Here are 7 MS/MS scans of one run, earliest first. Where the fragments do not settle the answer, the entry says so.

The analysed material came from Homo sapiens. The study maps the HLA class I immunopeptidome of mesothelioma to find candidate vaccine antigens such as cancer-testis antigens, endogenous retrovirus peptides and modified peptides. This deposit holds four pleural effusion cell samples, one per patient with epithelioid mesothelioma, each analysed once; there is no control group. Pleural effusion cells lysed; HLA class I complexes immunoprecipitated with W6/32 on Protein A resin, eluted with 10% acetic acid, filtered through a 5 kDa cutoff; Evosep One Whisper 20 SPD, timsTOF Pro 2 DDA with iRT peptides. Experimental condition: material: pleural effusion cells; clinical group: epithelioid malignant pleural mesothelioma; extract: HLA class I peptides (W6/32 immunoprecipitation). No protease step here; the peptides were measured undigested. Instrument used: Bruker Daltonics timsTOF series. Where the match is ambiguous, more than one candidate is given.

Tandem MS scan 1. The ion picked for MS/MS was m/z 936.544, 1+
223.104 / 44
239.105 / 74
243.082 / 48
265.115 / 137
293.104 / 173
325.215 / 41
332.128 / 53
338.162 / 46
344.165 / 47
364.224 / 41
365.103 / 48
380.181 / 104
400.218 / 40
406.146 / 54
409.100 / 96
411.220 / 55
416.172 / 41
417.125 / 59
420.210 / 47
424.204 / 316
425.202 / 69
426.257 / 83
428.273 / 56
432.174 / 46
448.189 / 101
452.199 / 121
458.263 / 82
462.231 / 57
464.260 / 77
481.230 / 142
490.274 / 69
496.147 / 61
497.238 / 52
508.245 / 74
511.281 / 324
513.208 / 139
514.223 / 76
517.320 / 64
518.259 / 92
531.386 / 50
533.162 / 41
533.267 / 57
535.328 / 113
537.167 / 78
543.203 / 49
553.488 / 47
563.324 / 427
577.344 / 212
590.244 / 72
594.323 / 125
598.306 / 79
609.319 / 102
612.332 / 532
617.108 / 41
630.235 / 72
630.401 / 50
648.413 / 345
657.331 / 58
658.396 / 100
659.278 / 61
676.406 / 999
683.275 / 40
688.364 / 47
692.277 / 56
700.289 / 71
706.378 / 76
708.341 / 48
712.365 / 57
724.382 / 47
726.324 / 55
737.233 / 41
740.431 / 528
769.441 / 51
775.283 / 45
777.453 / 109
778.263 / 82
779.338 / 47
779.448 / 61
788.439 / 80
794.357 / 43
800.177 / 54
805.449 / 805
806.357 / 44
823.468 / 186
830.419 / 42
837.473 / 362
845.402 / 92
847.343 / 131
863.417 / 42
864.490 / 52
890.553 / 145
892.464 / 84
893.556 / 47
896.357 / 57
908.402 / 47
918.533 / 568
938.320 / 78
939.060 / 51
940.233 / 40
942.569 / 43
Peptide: VPKTHLEL (confidence 0.99)
Modifications: none; Theoretical neutral mass: 935.5440 Da; From protein: Allograft inflammatory factor 1 (AIF1, P55008); Position in protein: 79-86; Taxon: Homo sapiens; Observed mass: 935.537 Da
Peak identities:
m/z 325.215: b3
m/z 464.260: int. PKTH
m/z 481.230: int. THLE
m/z 511.281: y4
m/z 535.328: a5
m/z 563.324: b5
m/z 577.344: int. PKTHL
m/z 594.323: y5-H2O
m/z 612.332: y5
m/z 648.413: a6
m/z 658.396: b6-H2O
m/z 676.406: b6
m/z 706.378: int. PKTHLE
m/z 740.431: y6
m/z 777.453: a7
m/z 805.449: b7
m/z 837.473: y7
m/z 918.533: prec-H2O

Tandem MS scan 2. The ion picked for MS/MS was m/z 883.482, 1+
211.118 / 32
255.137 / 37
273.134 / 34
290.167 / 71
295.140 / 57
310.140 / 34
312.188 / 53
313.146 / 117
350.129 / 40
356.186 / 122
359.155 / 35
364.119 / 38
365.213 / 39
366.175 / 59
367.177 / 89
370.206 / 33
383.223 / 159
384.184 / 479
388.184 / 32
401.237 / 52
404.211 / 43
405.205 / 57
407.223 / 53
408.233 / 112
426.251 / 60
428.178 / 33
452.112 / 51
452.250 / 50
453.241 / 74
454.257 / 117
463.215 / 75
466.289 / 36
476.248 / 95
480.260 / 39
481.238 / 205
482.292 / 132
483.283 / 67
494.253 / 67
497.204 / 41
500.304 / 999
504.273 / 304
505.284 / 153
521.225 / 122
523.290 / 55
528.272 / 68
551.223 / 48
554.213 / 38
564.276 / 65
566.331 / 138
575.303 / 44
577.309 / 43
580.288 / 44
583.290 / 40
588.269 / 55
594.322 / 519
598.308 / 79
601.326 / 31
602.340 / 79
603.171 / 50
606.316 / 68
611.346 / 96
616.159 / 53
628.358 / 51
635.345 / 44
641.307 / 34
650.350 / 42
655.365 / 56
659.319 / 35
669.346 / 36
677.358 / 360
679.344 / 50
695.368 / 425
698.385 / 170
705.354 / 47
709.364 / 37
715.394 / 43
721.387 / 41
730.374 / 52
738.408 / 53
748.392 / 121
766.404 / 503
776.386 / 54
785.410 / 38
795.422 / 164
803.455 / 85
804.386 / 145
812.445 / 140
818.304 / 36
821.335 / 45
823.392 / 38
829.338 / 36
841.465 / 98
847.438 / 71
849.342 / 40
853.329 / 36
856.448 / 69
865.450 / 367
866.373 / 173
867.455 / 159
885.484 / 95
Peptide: APSQPITAV (confidence 0.99)
Modifications: none; Theoretical neutral mass: 882.4811 Da; From protein: YLP motif-containing protein 1 (YLPM1, P49750); Position in protein: 726-734; Taxon: Homo sapiens; Observed mass: 882.475 Da
Peak identities:
m/z 290.167: y3
m/z 295.140: int. PSQ-H2O
m/z 312.188: int. PIT
m/z 313.146: int. PSQ
m/z 356.186: a4
m/z 366.175: b4-H2O
m/z 383.223: int. PITA
m/z 384.184: b4
m/z 453.241: a5
m/z 481.238: b5
m/z 482.292: y5-H2O
m/z 500.304: y5
m/z 523.290: int. PSQPI
m/z 566.331: a6
m/z 594.322: b6
m/z 628.358: y6
m/z 677.358: b7-H2O
m/z 695.368: b7
m/z 715.394: y7
m/z 738.408: a8
m/z 748.392: b8-H2O
m/z 766.404: b8
m/z 795.422: y8-NH3
m/z 812.445: y8

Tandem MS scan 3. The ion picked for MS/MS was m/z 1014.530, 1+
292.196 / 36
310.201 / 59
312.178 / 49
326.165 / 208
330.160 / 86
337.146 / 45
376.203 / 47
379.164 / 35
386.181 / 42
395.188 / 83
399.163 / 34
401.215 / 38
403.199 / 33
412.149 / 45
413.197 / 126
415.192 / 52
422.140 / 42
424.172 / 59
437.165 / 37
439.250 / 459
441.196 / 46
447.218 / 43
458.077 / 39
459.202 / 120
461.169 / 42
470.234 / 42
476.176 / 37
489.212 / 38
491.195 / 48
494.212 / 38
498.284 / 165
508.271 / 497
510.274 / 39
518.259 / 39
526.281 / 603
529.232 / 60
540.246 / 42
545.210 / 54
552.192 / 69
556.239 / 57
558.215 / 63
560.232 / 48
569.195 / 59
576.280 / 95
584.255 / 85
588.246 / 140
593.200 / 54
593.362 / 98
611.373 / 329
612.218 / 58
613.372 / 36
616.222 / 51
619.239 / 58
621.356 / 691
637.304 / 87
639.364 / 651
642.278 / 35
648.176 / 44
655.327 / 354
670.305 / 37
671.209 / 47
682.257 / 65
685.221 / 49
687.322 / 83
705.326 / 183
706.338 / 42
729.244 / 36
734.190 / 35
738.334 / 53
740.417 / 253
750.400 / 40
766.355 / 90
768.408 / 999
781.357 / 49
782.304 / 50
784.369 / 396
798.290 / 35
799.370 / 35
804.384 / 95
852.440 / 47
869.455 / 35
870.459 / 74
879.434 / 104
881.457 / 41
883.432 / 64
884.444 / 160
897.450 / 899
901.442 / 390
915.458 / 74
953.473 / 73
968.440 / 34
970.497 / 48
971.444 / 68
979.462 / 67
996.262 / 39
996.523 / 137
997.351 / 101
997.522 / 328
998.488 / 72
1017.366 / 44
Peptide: IPVESIEEV (confidence 0.99)
Modifications: none; Theoretical neutral mass: 1013.5281 Da; From protein: Protein O-GlcNAcase (OGA, O60502); Position in protein: 259-267; Taxon: Homo sapiens; Observed mass: 1013.523 Da
Peak identities:
m/z 326.165: int. PVE
m/z 330.160: int. ESI
m/z 413.197: int. PVES
m/z 439.250: b4
m/z 459.202: int. ESIE
m/z 498.284: a5
m/z 508.271: b5-H2O
m/z 526.281: b5
m/z 576.280: y5
m/z 611.373: a6
m/z 621.356: b6-H2O
m/z 639.364: b6
m/z 655.327: int. PVESIE
m/z 687.322: y6-H2O
m/z 705.326: y6
m/z 706.338: y6 iso1
m/z 740.417: a7
m/z 750.400: b7-H2O
m/z 768.408: b7
m/z 804.384: y7
m/z 869.455: a8
m/z 879.434: b8-H2O
m/z 883.432: y8-H2O
m/z 897.450: b8
m/z 901.442: y8
m/z 996.523: prec-H2O

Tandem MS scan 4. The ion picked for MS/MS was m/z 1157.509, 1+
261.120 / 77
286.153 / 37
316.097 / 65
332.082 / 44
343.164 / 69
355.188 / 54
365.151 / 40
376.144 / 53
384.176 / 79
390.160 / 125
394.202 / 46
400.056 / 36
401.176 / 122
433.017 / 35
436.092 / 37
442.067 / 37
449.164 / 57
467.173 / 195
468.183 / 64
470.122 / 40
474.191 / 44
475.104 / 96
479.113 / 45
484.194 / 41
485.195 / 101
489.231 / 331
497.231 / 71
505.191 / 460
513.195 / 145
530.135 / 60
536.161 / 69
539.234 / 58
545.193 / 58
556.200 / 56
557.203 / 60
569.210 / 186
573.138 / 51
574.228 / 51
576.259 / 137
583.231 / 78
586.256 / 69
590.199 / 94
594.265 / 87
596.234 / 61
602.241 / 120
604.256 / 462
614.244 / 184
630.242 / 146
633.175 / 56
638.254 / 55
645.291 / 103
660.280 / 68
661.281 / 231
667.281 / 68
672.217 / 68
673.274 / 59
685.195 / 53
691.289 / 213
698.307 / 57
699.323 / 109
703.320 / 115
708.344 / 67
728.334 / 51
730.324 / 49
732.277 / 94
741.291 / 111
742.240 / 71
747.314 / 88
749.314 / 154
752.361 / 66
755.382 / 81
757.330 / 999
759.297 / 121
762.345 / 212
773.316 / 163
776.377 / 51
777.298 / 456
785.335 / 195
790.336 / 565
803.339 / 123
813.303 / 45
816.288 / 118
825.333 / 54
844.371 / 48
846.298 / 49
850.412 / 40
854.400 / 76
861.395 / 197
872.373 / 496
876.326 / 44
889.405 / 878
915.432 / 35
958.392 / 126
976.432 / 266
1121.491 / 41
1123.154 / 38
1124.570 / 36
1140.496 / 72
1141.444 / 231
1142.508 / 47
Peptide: WVDPYEVSY (confidence 0.99)
Modifications: none; Theoretical neutral mass: 1156.5077 Da; Observed mass: 1156.502 Da
Peak identities:
m/z 286.153: b2
m/z 376.144: int. DPY
m/z 390.160: int. PYE
m/z 401.176: b3
m/z 489.231: int. PYEV
m/z 497.231: y4
m/z 505.191: int. DPYE
m/z 576.259: int. PYEVS
m/z 660.280: y5
m/z 661.281: b5
m/z 757.330: y6
m/z 762.345: a6
m/z 790.336: b6
m/z 861.395: a7
m/z 872.373: y7
m/z 889.405: b7
m/z 976.432: b8
m/z 1140.496: prec-NH3

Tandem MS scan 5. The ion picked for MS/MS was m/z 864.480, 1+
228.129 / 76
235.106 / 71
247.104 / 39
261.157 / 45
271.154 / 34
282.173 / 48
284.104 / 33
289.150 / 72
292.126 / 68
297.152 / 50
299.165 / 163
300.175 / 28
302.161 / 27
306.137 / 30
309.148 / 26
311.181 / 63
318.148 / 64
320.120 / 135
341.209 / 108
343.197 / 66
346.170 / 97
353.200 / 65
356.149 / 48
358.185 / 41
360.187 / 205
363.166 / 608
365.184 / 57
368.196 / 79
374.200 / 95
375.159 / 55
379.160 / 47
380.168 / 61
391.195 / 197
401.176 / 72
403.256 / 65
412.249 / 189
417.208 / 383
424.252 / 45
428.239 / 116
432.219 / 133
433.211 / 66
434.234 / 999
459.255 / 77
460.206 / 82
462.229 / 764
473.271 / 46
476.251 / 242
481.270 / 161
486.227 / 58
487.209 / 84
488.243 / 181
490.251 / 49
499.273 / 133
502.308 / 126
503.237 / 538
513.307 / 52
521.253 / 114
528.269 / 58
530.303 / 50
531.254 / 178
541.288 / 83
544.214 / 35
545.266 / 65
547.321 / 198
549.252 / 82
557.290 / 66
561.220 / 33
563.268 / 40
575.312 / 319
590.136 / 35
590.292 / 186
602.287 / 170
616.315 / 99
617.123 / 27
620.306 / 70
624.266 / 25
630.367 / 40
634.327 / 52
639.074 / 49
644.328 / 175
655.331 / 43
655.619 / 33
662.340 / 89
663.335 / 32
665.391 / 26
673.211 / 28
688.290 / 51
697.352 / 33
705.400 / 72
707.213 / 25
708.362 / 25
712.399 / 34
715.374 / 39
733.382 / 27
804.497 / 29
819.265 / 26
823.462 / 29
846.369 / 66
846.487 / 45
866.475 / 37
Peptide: AYAGVISAL (confidence 0.80); FSQVLSAL (confidence 0.15)
Observed mass: 863.473 Da
Peak identities for the leading candidate:
m/z 228.129: int. AGV
m/z 235.106: b2
m/z 292.126: int. YAG
m/z 306.137: b3
m/z 341.209: int. AGVI
m/z 363.166: b4
m/z 391.195: int. YAGV
m/z 403.256: y4
m/z 434.234: a5
m/z 462.229: b5
m/z 502.308: y5
m/z 547.321: a6
m/z 557.290: b6-H2O
m/z 575.312: b6
m/z 630.367: y7
m/z 644.328: b7-H2O
m/z 662.340: b7
m/z 663.335: b7 iso1
m/z 715.374: b8-H2O
m/z 733.382: b8
m/z 846.487: prec-H2O

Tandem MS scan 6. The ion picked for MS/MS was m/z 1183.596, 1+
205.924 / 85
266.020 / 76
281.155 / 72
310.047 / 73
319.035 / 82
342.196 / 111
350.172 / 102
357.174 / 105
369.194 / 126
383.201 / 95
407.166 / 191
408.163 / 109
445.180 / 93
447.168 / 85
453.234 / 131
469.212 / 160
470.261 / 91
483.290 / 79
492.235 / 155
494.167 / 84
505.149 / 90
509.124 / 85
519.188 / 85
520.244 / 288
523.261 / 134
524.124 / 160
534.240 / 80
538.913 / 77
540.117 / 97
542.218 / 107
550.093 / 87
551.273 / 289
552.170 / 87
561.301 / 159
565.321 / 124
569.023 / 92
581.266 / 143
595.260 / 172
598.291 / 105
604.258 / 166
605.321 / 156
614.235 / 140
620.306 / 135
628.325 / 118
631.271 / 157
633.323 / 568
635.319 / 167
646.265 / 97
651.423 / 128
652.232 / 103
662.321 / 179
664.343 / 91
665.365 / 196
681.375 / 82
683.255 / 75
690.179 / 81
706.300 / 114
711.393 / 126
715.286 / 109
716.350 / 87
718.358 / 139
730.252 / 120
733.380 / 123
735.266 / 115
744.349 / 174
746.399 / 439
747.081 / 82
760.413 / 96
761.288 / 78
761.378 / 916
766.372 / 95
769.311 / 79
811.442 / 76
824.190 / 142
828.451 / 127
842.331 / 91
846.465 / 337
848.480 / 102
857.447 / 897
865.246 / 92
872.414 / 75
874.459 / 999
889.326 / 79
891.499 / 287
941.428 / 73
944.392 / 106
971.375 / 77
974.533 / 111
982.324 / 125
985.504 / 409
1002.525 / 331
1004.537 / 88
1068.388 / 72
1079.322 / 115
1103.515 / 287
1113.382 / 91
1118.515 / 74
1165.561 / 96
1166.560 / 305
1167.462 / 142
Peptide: YQDLLQLQY (confidence 0.99)
Modifications: none; Theoretical neutral mass: 1182.5921 Da; Observed mass: 1182.589 Da
Peak identities:
m/z 342.196: int. DLL
m/z 357.174: int. QDL
m/z 407.166: b3
m/z 408.163: b3 iso1
m/z 470.261: int. QDLL
m/z 483.290: int. LQLQ
m/z 520.244: b4
m/z 534.240: y4-NH3
m/z 551.273: y4
m/z 605.321: a5
m/z 633.323: b5
m/z 664.343: y5
m/z 733.380: a6
m/z 744.349: b6-NH3
m/z 760.413: y6-NH3
m/z 761.378: b6
m/z 846.465: a7
m/z 857.447: b7-NH3
m/z 874.459: b7
m/z 974.533: a8
m/z 985.504: b8-NH3
m/z 1002.525: b8
m/z 1165.561: prec-H2O
m/z 1166.560: prec-NH3

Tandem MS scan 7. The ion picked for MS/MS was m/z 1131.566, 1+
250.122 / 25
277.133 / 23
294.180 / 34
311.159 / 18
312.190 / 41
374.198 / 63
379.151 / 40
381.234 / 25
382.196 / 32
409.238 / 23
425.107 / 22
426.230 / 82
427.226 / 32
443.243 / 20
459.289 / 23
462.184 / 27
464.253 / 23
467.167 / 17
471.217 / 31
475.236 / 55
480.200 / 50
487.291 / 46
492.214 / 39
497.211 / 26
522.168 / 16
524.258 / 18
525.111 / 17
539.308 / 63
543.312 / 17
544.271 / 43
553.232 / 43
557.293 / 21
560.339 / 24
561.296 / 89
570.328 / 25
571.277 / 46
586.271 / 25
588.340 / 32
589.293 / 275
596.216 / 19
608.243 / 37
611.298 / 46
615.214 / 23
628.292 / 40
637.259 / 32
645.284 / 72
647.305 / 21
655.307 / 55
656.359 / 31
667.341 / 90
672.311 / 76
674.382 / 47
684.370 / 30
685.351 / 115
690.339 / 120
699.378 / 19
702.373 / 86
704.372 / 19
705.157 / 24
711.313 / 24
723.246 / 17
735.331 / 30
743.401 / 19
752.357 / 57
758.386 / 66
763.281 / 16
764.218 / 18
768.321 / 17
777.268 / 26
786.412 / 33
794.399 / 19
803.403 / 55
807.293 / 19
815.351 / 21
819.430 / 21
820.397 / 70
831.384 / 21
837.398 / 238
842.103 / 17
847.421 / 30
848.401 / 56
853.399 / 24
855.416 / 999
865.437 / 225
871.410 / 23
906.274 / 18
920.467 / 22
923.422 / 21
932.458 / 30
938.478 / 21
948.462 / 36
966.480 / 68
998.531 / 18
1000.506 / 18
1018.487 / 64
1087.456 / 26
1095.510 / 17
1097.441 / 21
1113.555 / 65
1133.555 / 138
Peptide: LYPLTNYTF (confidence 0.99)
Modifications: none; Theoretical neutral mass: 1130.5648 Da; From protein: Cleavage and polyadenylation specificity factor subunit 5 (NUDT21, O43809); Position in protein: 39-47; Taxon: Homo sapiens; Observed mass: 1130.559 Da
Peak identities:
m/z 294.180: int. PLT-H2O
m/z 312.190: int. PLT
m/z 374.198: b3
m/z 426.230: int. PLTN
m/z 427.226: int. PLTN iso1
m/z 459.289: a4
m/z 480.200: int. TNYT
m/z 487.291: b4
m/z 560.339: a5
m/z 570.328: b5-H2O
m/z 588.340: b5
m/z 589.293: int. PLTNY
m/z 645.284: y5
m/z 674.382: a6
m/z 684.370: b6-H2O
m/z 685.351: b6-NH3
m/z 690.339: int. PLTNYT
m/z 702.373: b6
m/z 758.386: y6
m/z 837.398: y7-H2O
m/z 847.421: b7-H2O
m/z 848.401: b7-NH3
m/z 855.416: y7
m/z 865.437: b7
m/z 938.478: a8
m/z 948.462: b8-H2O
m/z 966.480: b8
m/z 1000.506: y8-H2O
m/z 1018.487: y8
m/z 1113.555: prec-H2O